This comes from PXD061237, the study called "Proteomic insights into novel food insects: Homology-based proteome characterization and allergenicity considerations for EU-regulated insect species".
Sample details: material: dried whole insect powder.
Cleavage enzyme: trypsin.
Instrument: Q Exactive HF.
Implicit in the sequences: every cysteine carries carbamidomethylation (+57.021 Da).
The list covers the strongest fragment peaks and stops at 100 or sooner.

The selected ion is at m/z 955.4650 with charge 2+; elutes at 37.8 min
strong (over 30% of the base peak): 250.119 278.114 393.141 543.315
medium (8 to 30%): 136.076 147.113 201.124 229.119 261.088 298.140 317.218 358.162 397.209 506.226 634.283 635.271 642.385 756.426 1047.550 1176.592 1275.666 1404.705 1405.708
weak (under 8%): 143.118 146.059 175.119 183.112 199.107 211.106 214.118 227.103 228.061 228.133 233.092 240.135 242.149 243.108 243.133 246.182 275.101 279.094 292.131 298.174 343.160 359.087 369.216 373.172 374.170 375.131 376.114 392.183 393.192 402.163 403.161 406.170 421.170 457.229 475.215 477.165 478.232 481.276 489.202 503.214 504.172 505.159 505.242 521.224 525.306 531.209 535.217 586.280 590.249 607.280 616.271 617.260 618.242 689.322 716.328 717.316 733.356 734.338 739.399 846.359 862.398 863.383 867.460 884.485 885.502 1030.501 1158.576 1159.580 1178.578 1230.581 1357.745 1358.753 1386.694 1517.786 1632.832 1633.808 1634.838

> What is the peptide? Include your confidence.
NYDLEVEYQNVPEAVK, very strong

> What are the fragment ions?
y1 = 147.113, y2 = 246.182, y3 = 317.218, y5 = 543.315, y6 = 642.385, y7 = 756.426, y8 = 884.485, y9 = 1047.550, y10 = 1176.592, y11 = 1275.666, y12 = 1404.705, y13 = 1517.786, b2 = 278.114, b3 = 393.141, b4 = 506.226, b5 = 635.271, b6 = 734.338, b7 = 863.383, y5-H2O = 525.306, y7-NH3 = 739.399, y8-NH3 = 867.460, y10-H2O = 1158.576, y12-H2O = 1386.694, b2-NH3 = 261.088, b3-H2O = 375.131, b3-NH3 = 376.114, b4-NH3 = 489.202, b5-H2O = 617.260, b5-NH3 = 618.242, b6-H2O = 716.328, b6-NH3 = 717.316, b7-NH3 = 846.359, a2 = 250.119, a4 = 478.232, PE-CO internal = 199.107, DL-CO internal = 201.124, NV internal = 214.118, PE internal = 227.103, DL internal = 229.119, QN internal = 243.108, LE internal = 243.133, YQ internal = 292.131, PEA internal = 298.140, DLE internal = 358.162, YDL internal = 392.183, VPEA internal = 397.209, EYQ-H2O internal = 403.161, EYQ internal = 421.170, DLEV internal = 457.229, YQNV internal = 505.242, YDLE internal = 521.224, EYQN internal = 535.217, immonium Y = 136.076, y12 13C = 1405.708

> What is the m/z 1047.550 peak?
The ion at m/z 1047.550 is y9, corresponding to the last 9 residues (YQNVPEAVK), charge 1+.